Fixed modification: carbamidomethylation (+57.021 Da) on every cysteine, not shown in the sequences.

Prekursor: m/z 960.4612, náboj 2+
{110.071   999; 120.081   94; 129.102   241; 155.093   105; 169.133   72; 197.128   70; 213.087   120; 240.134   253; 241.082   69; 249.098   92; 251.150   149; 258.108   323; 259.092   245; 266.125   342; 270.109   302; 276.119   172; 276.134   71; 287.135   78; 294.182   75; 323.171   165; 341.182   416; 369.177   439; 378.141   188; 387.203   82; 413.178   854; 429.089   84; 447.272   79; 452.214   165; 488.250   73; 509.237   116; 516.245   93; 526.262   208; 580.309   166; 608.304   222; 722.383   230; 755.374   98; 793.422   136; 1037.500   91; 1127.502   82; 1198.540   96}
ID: (pyro)-QKPDGVFQEDAPVIHQE [confident, 99%]
Mods: cyclisation to pyroglutamate on the N-terminus; Theoretical neutral mass: 1918.9061 Da; Precursor error: +0.9 ppm; Intensity explained: 84%; Protein match: Complement C3 (C3, P01024); Protein positions: 1112-1128; Species: Homo sapiens; Residues the ladder does not order: Q1-K2, P3-D4, E9-D10, P12-V13, Q16-E17
Ion assignments:
276.119 y2+
413.178 y3+
526.262 y4+
722.383 y6+
793.422 y7+
1037.500 y9+
240.134 b2+
452.214 b4+
509.237 b5+
608.304 b6+
755.374 b7+
1127.502 b10+
1198.540 b11+
258.108 y2-H2O+
259.092 y2-NH3+
580.309 a6+
169.133 int(PV-CO)
197.128 int(PV)
213.087 int(PD)
251.150 int(IH)
266.125 int(HQ)
270.109 int(PDG)
276.134 int(FQ)
341.182 int(KPD)
369.177 int(PDGV)
447.272 int(PVIH)
516.245 int(PDGVF)
110.071 imm. H
120.081 imm. F

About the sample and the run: Sampled organism(s): Homo sapiens. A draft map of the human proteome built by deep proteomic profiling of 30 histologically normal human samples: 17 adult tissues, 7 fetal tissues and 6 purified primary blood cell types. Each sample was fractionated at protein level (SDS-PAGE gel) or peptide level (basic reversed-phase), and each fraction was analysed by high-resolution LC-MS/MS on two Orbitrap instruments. The sample: clinical group: histologically normal; time: adult; material: monocytes; extract: SDS-PAGE gel protein fractionation; method: gel fractionation, LTQ Orbitrap Velos; fraction: 16. Fragmentation was carried out by HCD.